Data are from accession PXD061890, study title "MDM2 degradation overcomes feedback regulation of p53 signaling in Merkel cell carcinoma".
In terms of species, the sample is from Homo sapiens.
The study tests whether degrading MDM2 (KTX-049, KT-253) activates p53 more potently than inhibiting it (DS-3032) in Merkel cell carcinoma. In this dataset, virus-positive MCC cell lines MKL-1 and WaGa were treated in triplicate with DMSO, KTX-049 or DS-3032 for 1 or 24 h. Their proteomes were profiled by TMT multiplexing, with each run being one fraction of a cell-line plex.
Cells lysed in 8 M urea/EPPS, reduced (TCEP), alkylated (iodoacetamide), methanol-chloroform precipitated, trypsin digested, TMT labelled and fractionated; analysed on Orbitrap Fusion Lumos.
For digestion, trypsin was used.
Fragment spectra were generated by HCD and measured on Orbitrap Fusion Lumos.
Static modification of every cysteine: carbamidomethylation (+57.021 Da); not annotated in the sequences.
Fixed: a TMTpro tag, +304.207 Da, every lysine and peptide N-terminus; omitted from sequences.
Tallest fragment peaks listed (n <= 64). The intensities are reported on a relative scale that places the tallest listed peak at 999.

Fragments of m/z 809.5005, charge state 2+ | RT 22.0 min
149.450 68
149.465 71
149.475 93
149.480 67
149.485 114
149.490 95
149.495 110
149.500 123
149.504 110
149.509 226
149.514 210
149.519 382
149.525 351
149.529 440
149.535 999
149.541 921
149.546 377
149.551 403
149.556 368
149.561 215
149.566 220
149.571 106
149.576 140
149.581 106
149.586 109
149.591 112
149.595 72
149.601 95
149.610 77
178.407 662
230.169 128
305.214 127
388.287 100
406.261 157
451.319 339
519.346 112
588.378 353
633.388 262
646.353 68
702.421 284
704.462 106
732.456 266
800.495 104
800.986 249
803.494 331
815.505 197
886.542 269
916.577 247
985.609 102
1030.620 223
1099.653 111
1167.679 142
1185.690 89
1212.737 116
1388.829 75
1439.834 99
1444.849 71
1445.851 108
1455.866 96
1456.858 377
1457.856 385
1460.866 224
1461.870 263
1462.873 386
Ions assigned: [(451.32, "y1 +K"), (588.38, "y2 +H"), (702.42, "y3 +N"), (815.51, "y4 +L"), (886.54, "y5 +A"), (985.61, "y6 +V"), (1099.65, "y7 +N"), (1212.74, "y8 +L"), (406.26, "b1 +T"), (519.35, "b2 +L"), (633.39, "b3 +N"), (732.46, "b4 +V"), (803.49, "b5 +A"), (916.58, "b6 +L"), (1030.62, "b7 +N"), (1167.68, "b8 +H"), (704.46, "a4"), (800.50, "precursor-H2O++"), (800.99, "precursor-NH3++"), (305.21, "whole tag")]
Possible identities:
1) TLNVALNHK [near certain]
Precursor mass error: +0.3 ppm; Matched intensity: 29%; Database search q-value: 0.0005; Protein's organism: Homo sapiens; Precursor neutral mass: 1616.986 Da; Termini: one end was not made by the enzyme; Stretches of unproven order: none